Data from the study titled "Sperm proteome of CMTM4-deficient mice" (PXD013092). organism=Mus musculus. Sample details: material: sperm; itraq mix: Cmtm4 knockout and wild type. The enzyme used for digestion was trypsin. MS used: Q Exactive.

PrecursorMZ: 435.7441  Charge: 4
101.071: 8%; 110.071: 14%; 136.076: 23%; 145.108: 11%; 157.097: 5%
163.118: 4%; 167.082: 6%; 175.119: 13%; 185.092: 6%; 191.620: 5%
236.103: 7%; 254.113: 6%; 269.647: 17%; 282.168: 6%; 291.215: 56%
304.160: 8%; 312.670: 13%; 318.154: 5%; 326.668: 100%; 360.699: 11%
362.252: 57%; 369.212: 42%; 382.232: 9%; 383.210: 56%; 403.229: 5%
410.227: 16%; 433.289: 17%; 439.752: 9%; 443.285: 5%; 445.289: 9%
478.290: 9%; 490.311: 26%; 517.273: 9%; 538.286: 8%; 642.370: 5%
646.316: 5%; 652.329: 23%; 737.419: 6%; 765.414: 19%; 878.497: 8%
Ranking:
  [iTRAQ4plex]-GAHQNIIPSSTGAAK[iTRAQ4plex] (98%)
Modified residues: an iTRAQ 4-plex tag on the N-terminus and an iTRAQ 4-plex tag on K15
Calculated monoisotopic mass: 1738.9570 Da
Protein's organism: Mus musculus
Measured neutral mass: 1738.947 Da
Order not shown by the fragments: G1-H3, P8-T11
Peak annotations: 326.668 -> b5^2+, 362.252 -> y2, 291.215 -> y1, 383.210 -> b6^2+, 490.311 -> y4, 652.329 -> b5, 765.414 -> b6, 433.289 -> y3, 269.647 -> b4^2+, 410.227 -> b3, 110.071 -> H immonium, 145.108 -> tag ion, 382.232 -> a3, 439.752 -> b7^2+, 538.286 -> b4, 878.497 -> b7, 101.071 -> Q immonium, 737.419 -> a6, 167.082 -> internal PS-H2O, 185.092 -> internal PS, 318.154 -> b5-NH3^2+, 157.097 -> internal PS-CO